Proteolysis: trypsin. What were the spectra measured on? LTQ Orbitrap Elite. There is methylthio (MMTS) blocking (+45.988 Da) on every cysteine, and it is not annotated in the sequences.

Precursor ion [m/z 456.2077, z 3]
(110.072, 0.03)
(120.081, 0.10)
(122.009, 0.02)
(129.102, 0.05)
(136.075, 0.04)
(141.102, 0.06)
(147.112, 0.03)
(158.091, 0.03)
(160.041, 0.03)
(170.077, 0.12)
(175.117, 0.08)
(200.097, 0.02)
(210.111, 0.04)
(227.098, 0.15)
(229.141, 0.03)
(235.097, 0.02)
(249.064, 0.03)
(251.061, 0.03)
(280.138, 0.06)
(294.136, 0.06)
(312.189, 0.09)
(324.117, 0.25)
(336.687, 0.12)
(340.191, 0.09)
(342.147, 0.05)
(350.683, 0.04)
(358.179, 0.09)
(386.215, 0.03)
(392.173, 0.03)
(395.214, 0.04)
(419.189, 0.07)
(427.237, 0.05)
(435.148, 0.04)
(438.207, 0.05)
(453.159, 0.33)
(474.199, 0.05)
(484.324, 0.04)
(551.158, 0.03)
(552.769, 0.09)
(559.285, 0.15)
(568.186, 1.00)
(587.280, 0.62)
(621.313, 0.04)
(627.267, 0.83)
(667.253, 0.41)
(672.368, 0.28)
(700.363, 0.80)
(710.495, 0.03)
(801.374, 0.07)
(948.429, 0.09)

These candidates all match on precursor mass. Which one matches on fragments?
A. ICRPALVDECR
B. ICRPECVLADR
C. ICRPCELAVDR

Pick A, ICRPALVDECR. Matched ions (b and y): 12 for A, 5 for B and 5 for C.

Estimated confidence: very high
Interpreted peaks: [(158.091, "y1-17"), (175.117, "y1"), (324.117, "y2"), (350.683, "b6(2+)"), (419.189, "b3"), (435.148, "y3-18"), (453.159, "y3"), (474.199, "internal CRPA"), (551.158, "y4-17"), (552.769, "y9(2+)"), (559.285, "a5"), (568.186, "y4"), (587.280, "b5"), (627.267, "y10(2+)"), (667.253, "y5"), (672.368, "a6"), (700.363, "b6"), (948.429, "y8")]